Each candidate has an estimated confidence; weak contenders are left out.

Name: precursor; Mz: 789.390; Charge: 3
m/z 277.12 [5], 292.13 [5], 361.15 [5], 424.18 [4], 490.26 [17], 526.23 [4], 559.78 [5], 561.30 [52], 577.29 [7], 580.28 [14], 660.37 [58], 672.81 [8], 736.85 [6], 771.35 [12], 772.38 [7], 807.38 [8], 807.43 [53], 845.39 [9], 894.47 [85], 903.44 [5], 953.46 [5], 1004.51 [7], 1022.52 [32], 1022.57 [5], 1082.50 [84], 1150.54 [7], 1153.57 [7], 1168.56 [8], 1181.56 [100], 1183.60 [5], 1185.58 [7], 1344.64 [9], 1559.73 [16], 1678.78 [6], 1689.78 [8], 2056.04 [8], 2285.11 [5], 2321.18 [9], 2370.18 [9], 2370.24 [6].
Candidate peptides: {"M(+15.99)YLRPEFEVYQSFVAESVR": "99%"}
Formula: C108H160N26O32S; Share of listed intensity explained: 89%; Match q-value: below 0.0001; Precursor neutral mass: 2365.148 Da; Order not fixed by the main ion series: M1-Y2, E6-F7, E16-R19
Peak labels:
1181.56  b9+
894.47  y8+
1082.50  b8+
660.37  y6+
807.43  y7+
561.30  y5+
1022.52  y9+
490.26  y4+
1559.73  b12+
580.28  b4+
771.35  b12-H2O++
1344.64  b10+
845.39  y14++
672.81  b10++
2056.04  y17+
1168.56  y10-NH3+
1689.78  y14+
1004.51  y9-H2O+
1153.57  a9+
772.38  y13-NH3++
1185.58  y10+
736.85  b11++
292.13  int YQ
277.12  int EF
903.44  b14++
953.46  b7+
424.18  b3+
526.23  int YQSF

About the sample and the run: enzyme=trypsin. The experiment used timsTOF Pro as its mass spectrometer.